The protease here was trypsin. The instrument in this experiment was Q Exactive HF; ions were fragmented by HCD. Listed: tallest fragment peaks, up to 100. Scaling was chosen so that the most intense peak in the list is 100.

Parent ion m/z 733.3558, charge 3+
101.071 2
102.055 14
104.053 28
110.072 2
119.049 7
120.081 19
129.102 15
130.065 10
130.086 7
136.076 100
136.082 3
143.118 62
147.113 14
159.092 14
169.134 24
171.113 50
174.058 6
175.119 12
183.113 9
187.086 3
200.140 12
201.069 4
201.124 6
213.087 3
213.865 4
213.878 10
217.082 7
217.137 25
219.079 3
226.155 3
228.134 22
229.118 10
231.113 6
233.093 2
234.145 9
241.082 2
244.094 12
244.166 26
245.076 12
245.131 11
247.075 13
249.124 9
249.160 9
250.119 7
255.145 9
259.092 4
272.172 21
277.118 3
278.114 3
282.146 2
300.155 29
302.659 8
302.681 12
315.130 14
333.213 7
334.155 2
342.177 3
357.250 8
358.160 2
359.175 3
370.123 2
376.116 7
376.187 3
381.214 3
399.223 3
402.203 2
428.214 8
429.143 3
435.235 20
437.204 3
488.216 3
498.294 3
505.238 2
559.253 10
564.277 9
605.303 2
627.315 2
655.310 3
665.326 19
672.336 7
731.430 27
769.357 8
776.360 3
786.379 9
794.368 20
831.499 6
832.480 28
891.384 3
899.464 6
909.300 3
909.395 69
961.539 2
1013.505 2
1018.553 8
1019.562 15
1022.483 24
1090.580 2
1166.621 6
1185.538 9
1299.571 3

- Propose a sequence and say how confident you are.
  LMNEAININYIDETEYPR (0.99)

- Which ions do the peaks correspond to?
  immonium E 102.055, immonium M 104.053, immonium Y 136.076, y1 175.119, a2 217.137, b2 245.131, y2-NH3 255.145, y2 272.172, internal-NEA 315.130, internal-NIN 342.177, internal-IDE 358.160, b3 359.175, internal-NEAI 428.214, y3 435.235, b4 488.216, internal-NINY 505.238, b5 559.253, y4 564.277, b6-NH3 655.310, y5 665.326, b6 672.336, b7-NH3 769.357, y6-H2O 776.360, b7 786.379, y6 794.368, y7-H2O 891.384, b8 899.464, y7 909.395, b9 1013.505, y8 1022.483, y9 1185.538, y10 1299.571

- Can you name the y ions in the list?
  y1, y2, y3, y4, y5, y6, y7, y8, y9 and y10.

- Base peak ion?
  m/z 136.076 represents immonium Y, namely the immonium ion of tyrosine.

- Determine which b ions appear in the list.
  b2, b3, b4, b5, b6, b7, b8 and b9.